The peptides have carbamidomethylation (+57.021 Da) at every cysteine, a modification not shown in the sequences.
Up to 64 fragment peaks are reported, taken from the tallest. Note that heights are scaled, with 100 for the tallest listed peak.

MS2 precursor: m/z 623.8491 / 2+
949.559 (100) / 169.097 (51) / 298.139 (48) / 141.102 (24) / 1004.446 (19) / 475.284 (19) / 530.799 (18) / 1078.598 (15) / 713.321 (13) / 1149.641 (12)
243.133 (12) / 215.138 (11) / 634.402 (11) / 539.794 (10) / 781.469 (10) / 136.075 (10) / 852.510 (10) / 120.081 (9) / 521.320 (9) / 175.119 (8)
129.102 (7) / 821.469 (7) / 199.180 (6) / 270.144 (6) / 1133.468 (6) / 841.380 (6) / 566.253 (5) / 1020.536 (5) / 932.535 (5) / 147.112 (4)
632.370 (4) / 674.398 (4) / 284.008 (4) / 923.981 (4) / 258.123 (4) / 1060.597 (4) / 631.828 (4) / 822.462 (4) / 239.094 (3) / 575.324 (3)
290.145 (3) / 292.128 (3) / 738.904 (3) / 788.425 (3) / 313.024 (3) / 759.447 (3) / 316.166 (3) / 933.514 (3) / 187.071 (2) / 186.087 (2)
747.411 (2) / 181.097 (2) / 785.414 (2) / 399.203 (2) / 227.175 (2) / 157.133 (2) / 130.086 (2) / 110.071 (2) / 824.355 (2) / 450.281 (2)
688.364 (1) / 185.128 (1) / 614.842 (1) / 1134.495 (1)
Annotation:
147.112 → y1+
450.281 → y3+
521.320 → y4+
634.402 → y5+
781.469 → y6+
852.510 → y7+
949.559 → y8+
475.284 → y8++
1078.598 → y9+
1149.641 → y10+
575.324 → y10++
169.097 → b2+
298.139 → b3+
129.102 → y1-H2O+
130.086 → y1-NH3+
932.535 → y8-NH3+
1060.597 → y9-H2O+
530.799 → y9-H2O++
141.102 → a2+
270.144 → a3+
614.842 → p-H2O++
157.133 → int(LA-CO)
185.128 → int(LA)
316.166 → int(PAF)
120.081 → F immonium
ID: PAEPAFLARFK
Conf.: 99%
Also possible: none
PTMs: none
Elemental formula: C60H91N15O14
Calculated mass: 1245.6870 Da
Mass error: -2.7 ppm
Share of listed intensity explained: 66%
From protein: Uncharacterized protein KIAA1143 (KIAA1143, Q96AT1)
Position in protein: 12-22
Species: Homo sapiens
Observed mass: 1245.684 Da
Residues the ladder does not order: R9-F10

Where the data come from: Origin (species): Homo sapiens. Digest: trypsin. The experiment used HCD for fragmentation.